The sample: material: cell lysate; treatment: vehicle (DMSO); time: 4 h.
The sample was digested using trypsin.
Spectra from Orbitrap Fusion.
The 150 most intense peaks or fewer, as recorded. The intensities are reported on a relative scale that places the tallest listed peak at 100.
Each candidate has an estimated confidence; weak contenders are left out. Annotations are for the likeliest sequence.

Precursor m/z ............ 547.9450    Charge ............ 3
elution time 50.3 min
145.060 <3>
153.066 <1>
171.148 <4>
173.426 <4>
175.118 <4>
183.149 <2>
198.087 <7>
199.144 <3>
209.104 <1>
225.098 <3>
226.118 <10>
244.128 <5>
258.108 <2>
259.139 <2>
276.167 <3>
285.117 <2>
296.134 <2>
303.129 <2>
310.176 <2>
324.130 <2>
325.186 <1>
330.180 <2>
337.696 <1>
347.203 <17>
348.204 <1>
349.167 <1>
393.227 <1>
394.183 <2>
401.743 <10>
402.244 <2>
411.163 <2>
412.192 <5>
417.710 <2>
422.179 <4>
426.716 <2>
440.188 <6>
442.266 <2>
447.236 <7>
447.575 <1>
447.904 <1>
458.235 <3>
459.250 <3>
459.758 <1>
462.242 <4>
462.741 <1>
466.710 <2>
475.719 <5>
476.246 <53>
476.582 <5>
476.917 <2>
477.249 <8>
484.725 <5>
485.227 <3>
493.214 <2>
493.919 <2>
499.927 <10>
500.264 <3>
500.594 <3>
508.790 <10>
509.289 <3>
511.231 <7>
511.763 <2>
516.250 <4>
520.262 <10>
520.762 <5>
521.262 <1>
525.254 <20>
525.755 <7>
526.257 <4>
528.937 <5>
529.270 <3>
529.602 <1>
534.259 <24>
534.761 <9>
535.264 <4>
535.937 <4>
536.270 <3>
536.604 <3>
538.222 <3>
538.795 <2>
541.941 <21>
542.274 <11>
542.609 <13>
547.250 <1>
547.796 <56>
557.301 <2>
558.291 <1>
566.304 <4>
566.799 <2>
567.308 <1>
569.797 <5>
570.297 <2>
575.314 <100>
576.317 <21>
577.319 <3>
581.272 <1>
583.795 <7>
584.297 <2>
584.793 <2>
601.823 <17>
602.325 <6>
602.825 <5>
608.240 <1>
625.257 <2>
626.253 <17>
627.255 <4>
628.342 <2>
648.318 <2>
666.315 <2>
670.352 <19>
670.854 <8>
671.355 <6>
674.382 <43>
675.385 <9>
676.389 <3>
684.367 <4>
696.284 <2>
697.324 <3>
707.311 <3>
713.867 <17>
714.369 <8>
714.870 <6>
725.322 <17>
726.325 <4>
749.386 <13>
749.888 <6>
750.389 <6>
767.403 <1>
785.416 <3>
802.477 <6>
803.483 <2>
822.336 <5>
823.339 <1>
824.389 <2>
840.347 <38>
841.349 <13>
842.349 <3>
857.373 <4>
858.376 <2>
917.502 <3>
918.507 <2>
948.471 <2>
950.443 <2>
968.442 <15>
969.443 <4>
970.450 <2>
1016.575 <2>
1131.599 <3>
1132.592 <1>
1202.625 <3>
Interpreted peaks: 145.060 = b2, 171.148 = internal VV-CO, 175.118 = y1, 198.087 = b3-H2O, 199.144 = internal VV, 209.104 = internal HA, 225.098 = internal SH, 244.128 = internal DK, 259.139 = y2-NH3, 276.167 = y2, 285.117 = b4-H2O, 296.134 = internal ASH, 303.129 = b4, 324.130 = internal HAD, 330.180 = y3-NH3, 337.696 = y6^2, 347.203 = y3, 348.204 = y3 iso1, 393.227 = y7-NH3^2, 401.743 = y7^2, 402.244 = y7^2 iso1, 411.163 = internal SHAD, 412.192 = a5, 422.179 = b5-H2O, 440.188 = b5, 442.266 = internal VDKV, 458.235 = y4-H2O, 475.719 = b10-H2O^2, 476.246 = y4, 477.249 = y4 iso1, 484.725 = b10^2, 485.227 = b10^2 iso1, 493.214 = b6-H2O, 499.927 = y14^3, 500.264 = y14^3 iso1, 500.594 = y14^3 iso2, 508.790 = y9^2, 509.289 = y9^2 iso1, 511.231 = b6, 525.254 = b11-H2O^2, 525.755 = b11-H2O^2 iso1, 526.257 = b11-H2O^2 iso2, 528.937 = y15^3, 529.270 = y15^3 iso1, 529.602 = y15^3 iso2, 534.259 = b11^2, 534.761 = b11^2 iso1, 535.264 = b11^2 iso2, 541.941 = p-H2O^3, 542.274 = p-H2O^3 iso1, 542.609 = p-H2O^3 iso2, 557.301 = y5-H2O, 558.291 = y5-NH3, 566.304 = y10^2, 575.314 = y5, 576.317 = y5 iso1, 577.319 = y5 iso2, 583.795 = b12^2, 584.297 = b12^2 iso1, 601.823 = y11^2, 602.325 = y11^2 iso1, 602.825 = y11^2 iso2, 608.240 = b7-H2O, 626.253 = b7, 627.255 = b7 iso1, 648.318 = b13^2, 670.352 = y12^2, 670.854 = y12^2 iso1, 671.355 = y12^2 iso2, 674.382 = y6, 675.385 = y6 iso1, 676.389 = y6 iso2, 697.324 = a8, 707.311 = b8-H2O, 713.867 = y13^2, 714.369 = y13^2 iso1, 714.870 = y13^2 iso2, 725.322 = b8, 726.325 = b8 iso1, 749.386 = y14^2, 749.888 = y14^2 iso1, 750.389 = y14^2 iso2, 802.477 = y7, 803.483 = y7 iso1, 822.336 = b9-H2O, 823.339 = b9-H2O iso1, 840.347 = b9, 841.349 = b9 iso1, 842.349 = b9 iso2, 917.502 = y8, 918.507 = y8 iso1, 968.442 = b10, 969.443 = b10 iso1, 970.450 = b10 iso2, 1016.575 = y9, 1131.599 = y10
Match: GSASHADVDKVVEATR (99%)
Monoisotopic mass: 1640.8118 Da
Cleavages seen: 15 of 15